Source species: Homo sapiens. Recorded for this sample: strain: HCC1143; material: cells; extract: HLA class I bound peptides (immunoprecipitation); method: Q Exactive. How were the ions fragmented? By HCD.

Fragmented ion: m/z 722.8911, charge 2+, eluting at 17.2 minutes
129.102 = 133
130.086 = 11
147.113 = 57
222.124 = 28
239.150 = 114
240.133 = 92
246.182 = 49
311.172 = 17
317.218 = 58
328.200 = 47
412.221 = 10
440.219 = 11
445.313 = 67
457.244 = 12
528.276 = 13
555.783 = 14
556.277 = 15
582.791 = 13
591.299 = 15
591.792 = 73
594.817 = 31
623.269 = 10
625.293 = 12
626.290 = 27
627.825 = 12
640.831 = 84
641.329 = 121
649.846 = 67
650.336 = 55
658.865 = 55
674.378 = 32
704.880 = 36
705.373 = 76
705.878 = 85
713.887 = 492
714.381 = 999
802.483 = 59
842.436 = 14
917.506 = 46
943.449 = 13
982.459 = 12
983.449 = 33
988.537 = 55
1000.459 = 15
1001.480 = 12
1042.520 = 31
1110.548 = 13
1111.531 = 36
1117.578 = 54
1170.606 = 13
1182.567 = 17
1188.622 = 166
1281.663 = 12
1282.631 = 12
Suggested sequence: QKAEADKNDKAVK [firm]
Elemental formula: C60H105N19O22
Error: -0.4 ppm
Matched intensity: 90%
Observed mass: 1443.768 Da
Assigned peaks:
ion	m/z
precursor-NH3²⁺	714.381
precursor-H2O²⁺	713.887
y11	1188.622
y1-H2O	129.102
b12-NH3²⁺	641.329
b2-H2O	239.150
b2-NH3	240.133
b12-H2O²⁺	640.831
b11-NH3²⁺	591.792
b12²⁺	649.846
y4	445.313
y7	802.483
y3	317.218
y1	147.113
y12-NH3²⁺	650.336
y9	988.537
y12²⁺	658.865
y10	1117.578
y2	246.182
b3	328.200
y8	917.506
b10-NH3	1111.531
b9-NH3	983.449
y6	674.378
y11²⁺	594.817
b6-NH3	626.290
b11-NH3	1182.567
b3-NH3	311.172
b11-H2O²⁺	591.299
b10-NH3²⁺	556.277
b9	1000.459
b10-H2O²⁺	555.783
b5	528.276
y11-H2O	1170.606
b10-H2O	1110.548
b9-H2O	982.459
b12-NH3	1281.663
b4	457.244
b6-H2O	625.293
y1-NH3	130.086
b4-NH3	440.219